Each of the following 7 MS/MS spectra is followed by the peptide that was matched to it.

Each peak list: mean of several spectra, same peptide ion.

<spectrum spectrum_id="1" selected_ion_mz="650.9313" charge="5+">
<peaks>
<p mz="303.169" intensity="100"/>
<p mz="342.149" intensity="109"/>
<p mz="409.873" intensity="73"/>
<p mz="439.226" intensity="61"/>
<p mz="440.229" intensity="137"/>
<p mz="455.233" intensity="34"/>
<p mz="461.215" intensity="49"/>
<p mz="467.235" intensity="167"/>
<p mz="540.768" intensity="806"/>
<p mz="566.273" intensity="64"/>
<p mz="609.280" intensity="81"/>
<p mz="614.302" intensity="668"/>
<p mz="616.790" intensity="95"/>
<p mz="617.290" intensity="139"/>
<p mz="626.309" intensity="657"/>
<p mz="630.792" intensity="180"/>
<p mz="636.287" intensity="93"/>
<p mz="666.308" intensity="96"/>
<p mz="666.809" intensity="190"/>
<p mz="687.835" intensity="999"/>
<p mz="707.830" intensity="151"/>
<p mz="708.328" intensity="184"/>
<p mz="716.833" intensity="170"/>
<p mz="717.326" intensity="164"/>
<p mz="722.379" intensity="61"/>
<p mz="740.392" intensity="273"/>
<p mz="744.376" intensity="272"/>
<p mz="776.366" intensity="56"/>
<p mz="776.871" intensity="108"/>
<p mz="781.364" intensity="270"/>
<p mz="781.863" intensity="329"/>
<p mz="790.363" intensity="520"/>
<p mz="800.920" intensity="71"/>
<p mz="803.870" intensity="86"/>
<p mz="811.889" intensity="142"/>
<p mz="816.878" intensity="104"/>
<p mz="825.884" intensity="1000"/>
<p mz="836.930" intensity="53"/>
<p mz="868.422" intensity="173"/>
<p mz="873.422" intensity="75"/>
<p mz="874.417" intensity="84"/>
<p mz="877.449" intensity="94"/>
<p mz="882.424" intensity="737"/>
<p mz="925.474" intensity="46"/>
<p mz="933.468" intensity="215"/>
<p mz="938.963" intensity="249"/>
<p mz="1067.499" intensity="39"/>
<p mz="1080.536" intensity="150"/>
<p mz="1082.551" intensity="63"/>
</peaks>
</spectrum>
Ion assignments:
m/z 303.169: y3 +GAR
m/z 440.229: y4 +H
m/z 626.309: y5 +W
m/z 933.468: y8 +GHI
m/z 467.235: y8++
m/z 1080.536: y9 +F
m/z 540.768: y9++
m/z 614.302: y10++ +F
m/z 409.873: y10+++
m/z 687.835: y11++ +F
m/z 744.376: y12++ +L
m/z 800.920: y13++ +L
m/z 630.792: b11++
m/z 666.308: b12++ +A
m/z 716.833: b13++ +T
m/z 790.363: b14++ +F
m/z 825.884: b15++ +A
m/z 882.424: b16++ +L
m/z 938.963: b17++ +L
m/z 609.280: y5-NH3
m/z 707.830: b13-H2O++
m/z 708.328: b13-NH3++
m/z 781.364: b14-H2O++
m/z 781.863: b14-NH3++
m/z 816.878: b15-H2O++
m/z 873.422: b16-H2O++
m/z 342.149: int. FGH
m/z 455.233: int. FGHI
m/z 717.326: b13++ iso1
Sequence: SSPRGWFTFGHATFALLFFFGHIWHGAR
Probability correct: 90%
Molecular formula: C160H212N42O33; Bond coverage: 13 of 27; Residues the ladder does not order: S1-H11, G21-I23, G26-R28

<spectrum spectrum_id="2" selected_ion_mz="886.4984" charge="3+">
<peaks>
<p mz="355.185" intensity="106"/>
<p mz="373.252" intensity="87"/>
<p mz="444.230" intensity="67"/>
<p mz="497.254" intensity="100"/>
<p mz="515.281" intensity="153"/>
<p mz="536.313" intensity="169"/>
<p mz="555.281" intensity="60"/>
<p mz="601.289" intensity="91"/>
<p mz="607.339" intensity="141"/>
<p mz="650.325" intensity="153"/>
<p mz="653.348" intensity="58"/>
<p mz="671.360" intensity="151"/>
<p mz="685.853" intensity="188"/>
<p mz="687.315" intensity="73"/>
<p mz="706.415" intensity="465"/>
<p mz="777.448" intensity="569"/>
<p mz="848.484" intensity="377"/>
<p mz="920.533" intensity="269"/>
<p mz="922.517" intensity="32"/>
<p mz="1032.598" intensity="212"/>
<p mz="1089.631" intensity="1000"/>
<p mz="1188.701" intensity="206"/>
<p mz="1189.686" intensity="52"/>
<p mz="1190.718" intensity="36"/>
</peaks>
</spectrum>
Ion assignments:
m/z 373.252: y3 +VVR
m/z 536.313: y4 +Y
m/z 607.339: y5 +A
m/z 706.415: y6 +V
m/z 777.448: y7 +A
m/z 848.484: y8 +A
m/z 1032.598: y10 +IA
m/z 1089.631: y11 +G
m/z 1188.701: y12 +V
m/z 444.230: b5
m/z 515.281: b6 +A
m/z 671.360: b8 +GV
m/z 355.185: b4-H2O
m/z 497.254: b6-H2O
m/z 653.348: b8-H2O
m/z 1189.686: y12 iso1
Sequence: SVSVAAGVAC[Carbamidomethyl]GVAAVAVVGIAAAVAYVVR
Probability correct: 90%
Molecular formula: C118H201N33O34S; Bond coverage: 12 of 28; Residues the ladder does not order: S1-A5, G7-V8, A9-V17, I20-A21, V27-R29

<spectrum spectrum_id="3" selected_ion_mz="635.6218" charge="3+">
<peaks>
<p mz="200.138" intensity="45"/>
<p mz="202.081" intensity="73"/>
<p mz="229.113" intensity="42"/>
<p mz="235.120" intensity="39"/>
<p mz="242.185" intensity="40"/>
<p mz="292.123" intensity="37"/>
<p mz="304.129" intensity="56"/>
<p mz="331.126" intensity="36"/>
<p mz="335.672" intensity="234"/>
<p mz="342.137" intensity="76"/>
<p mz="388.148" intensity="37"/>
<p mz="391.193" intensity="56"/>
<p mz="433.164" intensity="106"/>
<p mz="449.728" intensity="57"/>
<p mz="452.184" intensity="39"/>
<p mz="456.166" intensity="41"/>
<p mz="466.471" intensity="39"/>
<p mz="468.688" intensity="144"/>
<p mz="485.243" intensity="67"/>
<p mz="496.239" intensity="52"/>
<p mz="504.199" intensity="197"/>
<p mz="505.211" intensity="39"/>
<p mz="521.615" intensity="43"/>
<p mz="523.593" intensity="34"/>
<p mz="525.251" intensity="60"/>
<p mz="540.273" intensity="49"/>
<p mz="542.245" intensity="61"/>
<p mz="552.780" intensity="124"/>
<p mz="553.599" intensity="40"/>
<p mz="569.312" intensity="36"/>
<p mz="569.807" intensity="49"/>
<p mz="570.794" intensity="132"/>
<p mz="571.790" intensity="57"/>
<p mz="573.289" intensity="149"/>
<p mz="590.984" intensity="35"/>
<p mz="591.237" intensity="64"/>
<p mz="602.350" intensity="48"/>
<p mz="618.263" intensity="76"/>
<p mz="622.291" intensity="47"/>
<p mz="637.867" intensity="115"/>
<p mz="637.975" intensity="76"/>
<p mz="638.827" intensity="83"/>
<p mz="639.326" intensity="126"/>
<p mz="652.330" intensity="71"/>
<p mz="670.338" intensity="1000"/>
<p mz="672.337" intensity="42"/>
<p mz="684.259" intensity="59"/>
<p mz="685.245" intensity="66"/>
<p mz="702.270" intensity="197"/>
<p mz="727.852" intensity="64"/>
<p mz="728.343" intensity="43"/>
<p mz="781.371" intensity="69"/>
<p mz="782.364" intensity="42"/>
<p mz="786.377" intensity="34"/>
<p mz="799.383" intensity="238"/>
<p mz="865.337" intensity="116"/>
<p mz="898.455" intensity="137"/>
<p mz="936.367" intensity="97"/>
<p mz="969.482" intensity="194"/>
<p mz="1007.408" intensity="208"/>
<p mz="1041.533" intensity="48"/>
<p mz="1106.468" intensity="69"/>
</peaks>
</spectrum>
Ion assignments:
m/z 573.289: y5
m/z 670.338: y6 +P
m/z 335.672: y6++
m/z 799.383: y7 +E
m/z 898.455: y8 +V
m/z 449.728: y8++
m/z 969.482: y9 +A
m/z 485.243: y9++
m/z 202.081: b3 +SGG
m/z 331.126: b4 +E
m/z 388.148: b5 +G
m/z 702.270: b8 +EGQ
m/z 865.337: b9 +Y
m/z 936.367: b10 +A
m/z 1007.408: b11 +A
m/z 1106.468: b12 +V
m/z 200.138: y2-H2O
m/z 652.330: y6-H2O
m/z 781.371: y7-H2O
m/z 782.364: y7-NH3
m/z 391.193: y7-H2O++
m/z 684.259: b8-H2O
m/z 685.245: b8-NH3
Sequence: SGGEGEGQYAAVEPPEEAK
Probability correct: 99%
Molecular formula: C80H121N21O33; Bond coverage: 10 of 18; Residues the ladder does not order: S1-G3, E6-Q8, P15-K19

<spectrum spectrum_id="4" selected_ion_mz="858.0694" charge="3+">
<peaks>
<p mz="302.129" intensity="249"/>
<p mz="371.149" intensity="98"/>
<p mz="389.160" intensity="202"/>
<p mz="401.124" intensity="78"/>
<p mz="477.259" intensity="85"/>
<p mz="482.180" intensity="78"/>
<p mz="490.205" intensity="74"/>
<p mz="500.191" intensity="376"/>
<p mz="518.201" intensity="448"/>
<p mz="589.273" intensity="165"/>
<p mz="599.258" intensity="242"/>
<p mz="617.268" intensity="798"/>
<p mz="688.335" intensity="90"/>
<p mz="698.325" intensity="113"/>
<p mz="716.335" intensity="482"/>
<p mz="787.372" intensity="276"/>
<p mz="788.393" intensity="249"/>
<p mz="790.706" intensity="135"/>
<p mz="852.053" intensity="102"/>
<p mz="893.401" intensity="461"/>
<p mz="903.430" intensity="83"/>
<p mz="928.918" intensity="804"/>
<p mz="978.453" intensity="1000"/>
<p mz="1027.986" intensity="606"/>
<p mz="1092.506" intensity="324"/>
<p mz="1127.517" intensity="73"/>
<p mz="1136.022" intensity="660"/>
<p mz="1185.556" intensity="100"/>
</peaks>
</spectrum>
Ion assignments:
m/z 477.259: y5
m/z 903.430: y9
m/z 893.401: y16++
m/z 928.918: y17++ +A
m/z 978.453: y18++ +V
m/z 1027.986: y19++ +V
m/z 1092.506: y20++ +E
m/z 1136.022: y21++ +S
m/z 1185.556: y22++ +V
m/z 790.706: y22+++
m/z 302.129: b3 +SDV
m/z 389.160: b4 +S
m/z 518.201: b5 +E
m/z 617.268: b6 +V
m/z 716.335: b7 +V
m/z 787.372: b8 +A
m/z 1127.517: y21-NH3++
m/z 371.149: b4-H2O
m/z 500.191: b5-H2O
m/z 599.258: b6-H2O
m/z 698.325: b7-H2O
m/z 490.205: a5
m/z 589.273: a6
m/z 688.335: a7
m/z 852.053: prec-H2O+++
Sequence: SDVSEVVAADEFEYKDPVDGSVSK
Probability correct: 90%
Molecular formula: C111H170N26O44; Bond coverage: 9 of 23; Residues the ladder does not order: S1-D2, A9-K15, D16-D19, G20-K24

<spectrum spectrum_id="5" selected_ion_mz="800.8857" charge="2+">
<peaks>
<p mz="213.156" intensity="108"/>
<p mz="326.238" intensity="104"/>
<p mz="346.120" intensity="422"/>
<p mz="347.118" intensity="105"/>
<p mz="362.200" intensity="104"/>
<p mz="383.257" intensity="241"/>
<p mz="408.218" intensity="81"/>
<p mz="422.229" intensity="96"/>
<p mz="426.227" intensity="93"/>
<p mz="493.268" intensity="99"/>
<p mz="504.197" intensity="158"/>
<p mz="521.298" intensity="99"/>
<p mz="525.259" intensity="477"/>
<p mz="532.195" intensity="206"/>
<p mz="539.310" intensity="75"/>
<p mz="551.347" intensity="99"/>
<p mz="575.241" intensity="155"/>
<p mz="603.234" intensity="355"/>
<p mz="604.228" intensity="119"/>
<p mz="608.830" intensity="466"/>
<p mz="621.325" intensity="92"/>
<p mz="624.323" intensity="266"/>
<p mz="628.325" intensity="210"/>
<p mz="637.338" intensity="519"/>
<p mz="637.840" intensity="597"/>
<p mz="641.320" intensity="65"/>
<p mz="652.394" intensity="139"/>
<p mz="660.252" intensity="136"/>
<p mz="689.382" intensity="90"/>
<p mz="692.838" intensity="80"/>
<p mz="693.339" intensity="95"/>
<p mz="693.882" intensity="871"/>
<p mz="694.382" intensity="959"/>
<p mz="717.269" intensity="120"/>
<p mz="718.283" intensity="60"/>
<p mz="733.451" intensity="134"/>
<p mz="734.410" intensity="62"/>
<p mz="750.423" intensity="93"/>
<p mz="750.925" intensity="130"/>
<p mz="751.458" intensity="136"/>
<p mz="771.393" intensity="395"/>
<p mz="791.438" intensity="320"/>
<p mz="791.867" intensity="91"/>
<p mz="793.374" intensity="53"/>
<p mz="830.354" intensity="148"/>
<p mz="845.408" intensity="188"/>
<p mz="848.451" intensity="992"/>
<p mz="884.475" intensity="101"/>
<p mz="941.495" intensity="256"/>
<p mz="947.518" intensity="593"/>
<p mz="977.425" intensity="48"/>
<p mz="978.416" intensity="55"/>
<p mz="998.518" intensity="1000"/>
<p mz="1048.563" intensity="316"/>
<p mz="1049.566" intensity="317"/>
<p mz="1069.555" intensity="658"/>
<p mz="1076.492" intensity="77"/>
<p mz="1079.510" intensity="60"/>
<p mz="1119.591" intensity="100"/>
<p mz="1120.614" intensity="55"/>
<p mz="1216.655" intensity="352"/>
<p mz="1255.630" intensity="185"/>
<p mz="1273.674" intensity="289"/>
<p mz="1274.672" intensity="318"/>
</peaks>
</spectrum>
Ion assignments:
m/z 362.200: y3 +QSK
m/z 525.259: y4 +Y
m/z 624.323: y5 +V
m/z 771.393: y6 +F
m/z 884.475: y7 +L
m/z 941.495: y8 +G
m/z 998.518: y9 +G
m/z 1069.555: y10 +A
m/z 1255.630: y11 +W
m/z 628.325: y11++
m/z 692.838: y12++ +E
m/z 346.120: b3 +SEE
m/z 532.195: b4 +W
m/z 603.234: b5 +A
m/z 660.252: b6 +G
m/z 717.269: b7 +G
m/z 830.354: b8 +L
m/z 977.425: b9 +F
m/z 1076.492: b10 +V
m/z 504.197: a4
m/z 575.241: a5
m/z 791.867: prec-H2O++
m/z 347.118: b3 iso1
m/z 604.228: b5 iso1
m/z 693.339: y12++ iso1
m/z 718.283: b7 iso1
m/z 978.416: b9 iso1
Sequence: SEEWAGGLFVYQSK
Probability correct: 99%
Molecular formula: C74H105N17O23; Bond coverage: 10 of 13; Residues the ladder does not order: S1-E2, Q12-K14

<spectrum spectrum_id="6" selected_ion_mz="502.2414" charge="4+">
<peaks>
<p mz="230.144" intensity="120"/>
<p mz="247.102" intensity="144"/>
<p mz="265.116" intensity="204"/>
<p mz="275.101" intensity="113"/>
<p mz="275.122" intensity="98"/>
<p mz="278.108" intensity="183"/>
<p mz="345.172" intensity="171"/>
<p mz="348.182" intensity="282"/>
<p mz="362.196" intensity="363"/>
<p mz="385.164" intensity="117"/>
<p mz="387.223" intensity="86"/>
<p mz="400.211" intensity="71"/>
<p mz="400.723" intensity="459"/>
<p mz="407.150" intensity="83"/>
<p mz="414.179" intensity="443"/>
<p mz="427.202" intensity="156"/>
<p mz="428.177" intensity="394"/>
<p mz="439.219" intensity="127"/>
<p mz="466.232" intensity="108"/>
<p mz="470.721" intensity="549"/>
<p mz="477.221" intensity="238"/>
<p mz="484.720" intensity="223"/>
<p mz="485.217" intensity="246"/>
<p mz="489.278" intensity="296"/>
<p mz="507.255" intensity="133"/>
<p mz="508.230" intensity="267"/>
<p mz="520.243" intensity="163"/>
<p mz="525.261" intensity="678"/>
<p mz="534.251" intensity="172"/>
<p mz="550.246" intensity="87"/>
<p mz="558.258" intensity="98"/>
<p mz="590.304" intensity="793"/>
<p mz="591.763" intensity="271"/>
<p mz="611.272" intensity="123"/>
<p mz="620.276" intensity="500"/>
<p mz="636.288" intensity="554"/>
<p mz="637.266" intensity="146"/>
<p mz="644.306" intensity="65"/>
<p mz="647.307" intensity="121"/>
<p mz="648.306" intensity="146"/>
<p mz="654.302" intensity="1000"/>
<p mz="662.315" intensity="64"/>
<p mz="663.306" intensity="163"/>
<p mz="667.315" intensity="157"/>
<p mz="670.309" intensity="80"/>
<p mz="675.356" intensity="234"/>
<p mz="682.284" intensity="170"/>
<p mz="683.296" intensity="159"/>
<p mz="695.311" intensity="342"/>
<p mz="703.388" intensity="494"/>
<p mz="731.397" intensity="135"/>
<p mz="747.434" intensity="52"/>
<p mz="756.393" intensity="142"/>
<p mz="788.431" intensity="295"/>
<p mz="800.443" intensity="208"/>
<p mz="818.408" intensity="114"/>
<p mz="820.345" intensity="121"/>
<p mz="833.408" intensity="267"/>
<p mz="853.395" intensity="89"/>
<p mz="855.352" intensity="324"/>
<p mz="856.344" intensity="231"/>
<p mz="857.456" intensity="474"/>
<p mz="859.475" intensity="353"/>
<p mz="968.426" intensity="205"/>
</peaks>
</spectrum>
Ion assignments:
m/z 362.196: y3 +NTK
m/z 525.261: y4 +Y
m/z 654.302: y5 +E
m/z 558.258: b5
m/z 695.311: b6 +H
m/z 855.352: b7 +C[Carbamidomethyl]
m/z 428.177: b7++
m/z 968.426: b8 +L
m/z 484.720: b8++
m/z 534.251: b9++ +V
m/z 591.763: b10++ +D
m/z 620.276: b11++ +G
m/z 230.144: y2-H2O
m/z 345.172: y3-NH3
m/z 507.255: y4-H2O
m/z 508.230: y4-NH3
m/z 636.288: y5-H2O
m/z 637.266: y5-NH3
m/z 647.307: y11-H2O++
m/z 611.272: b11-H2O++
m/z 667.315: a6
m/z 275.122: int. HH
m/z 278.108: int. YN
m/z 407.150: int. EYN
m/z 485.217: b8++ iso1
m/z 856.344: b7 iso1
Sequence: SGYIHHC[Carbamidomethyl]LVDGLEYNTK
Probability correct: 99%
Molecular formula: C88H132N24O28S; Bond coverage: 10 of 16; Residues the ladder does not order: S1-H5, N15-K17

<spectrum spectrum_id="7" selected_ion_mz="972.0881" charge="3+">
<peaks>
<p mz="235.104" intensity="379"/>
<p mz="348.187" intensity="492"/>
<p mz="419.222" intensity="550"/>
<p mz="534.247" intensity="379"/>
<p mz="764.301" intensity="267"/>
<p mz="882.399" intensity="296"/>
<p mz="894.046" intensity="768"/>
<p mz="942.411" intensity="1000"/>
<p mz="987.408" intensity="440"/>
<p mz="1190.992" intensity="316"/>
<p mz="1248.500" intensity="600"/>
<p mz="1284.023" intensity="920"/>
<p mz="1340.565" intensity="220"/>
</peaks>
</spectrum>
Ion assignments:
m/z 942.411: y9
m/z 882.399: y16++
m/z 1190.992: y21++
m/z 1248.500: y22++ +D
m/z 1284.023: y23++ +A
m/z 1340.565: y24++ +I
m/z 894.046: y24+++
m/z 235.104: b2 +SF
m/z 348.187: b3 +I
m/z 419.222: b4 +A
m/z 534.247: b5 +D
m/z 764.301: b7 +DD
Sequence: SFIADDDEEEEEDVHLVPNSADDAPR
Probability correct: 90%
Molecular formula: C121H180N32O52; Bond coverage: 7 of 25; Residues the ladder does not order: S1-F2, E11-V17, P18-R26

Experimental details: Sample from Zea mays. The data were collected using CID fragmentation.